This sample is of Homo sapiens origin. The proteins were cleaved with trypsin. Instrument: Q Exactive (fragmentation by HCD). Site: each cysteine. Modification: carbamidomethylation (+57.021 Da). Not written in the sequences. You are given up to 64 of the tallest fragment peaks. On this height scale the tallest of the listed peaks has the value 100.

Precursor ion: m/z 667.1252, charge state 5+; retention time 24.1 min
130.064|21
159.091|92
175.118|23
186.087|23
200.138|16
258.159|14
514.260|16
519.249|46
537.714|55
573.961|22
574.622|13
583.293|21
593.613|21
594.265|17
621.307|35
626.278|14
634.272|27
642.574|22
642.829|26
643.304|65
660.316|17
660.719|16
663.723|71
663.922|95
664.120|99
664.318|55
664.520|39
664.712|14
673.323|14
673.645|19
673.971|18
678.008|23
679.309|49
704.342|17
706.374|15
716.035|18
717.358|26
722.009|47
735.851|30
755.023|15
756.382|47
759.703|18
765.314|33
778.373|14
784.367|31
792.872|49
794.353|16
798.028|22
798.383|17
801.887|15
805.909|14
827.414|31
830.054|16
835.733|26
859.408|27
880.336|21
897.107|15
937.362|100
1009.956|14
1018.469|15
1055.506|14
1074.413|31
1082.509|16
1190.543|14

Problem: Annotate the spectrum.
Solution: 937.362 y8 | 664.120 parent-NH3^5 M+2 | 663.922 parent-NH3^5 M+1 | 663.723 parent-NH3^5 | 643.304 b6 | 537.714 y9^2 | 664.318 parent-NH3^5 M+3 | 679.309 y12^2 | 792.872 y14^2 | 756.382 b7 | 722.009 y19^3 | 519.249 y4 | 621.307 b17^3 | 765.314 y6 | 784.367 y14-NH3^2 | 827.414 b8 | 1074.413 y9 | 735.851 y13^2 | 634.272 y5 | 859.408 y23^3 | 835.733 y22^3 | 186.087 internal-AN | 175.118 y1 | 678.008 b19^3 | 880.336 y7 | 593.613 y16^3 | 583.293 b16^3 | 759.703 y20^3 | 200.138 b2 | 514.260 b5 | 1082.509 y19^2 | 1018.469 y18^2 | 897.107 y24^3 | 1009.956 y18-NH3^2 | 626.278 b6-NH3 | 805.909 b15^2 | 1055.506 b10

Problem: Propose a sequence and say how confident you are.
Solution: KANAEELANNLKQEGHNLGLLHGDMDQSER
Certainty: 0.99

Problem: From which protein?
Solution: ATP-dependent RNA helicase DDX42 (DDX42, Q86XP3), residues 508 to 537.

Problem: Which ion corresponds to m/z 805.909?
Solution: Ion b15^2 is the peak at m/z 805.909: the first 15 residues (KANAEELANNLKQEG), charge 2+.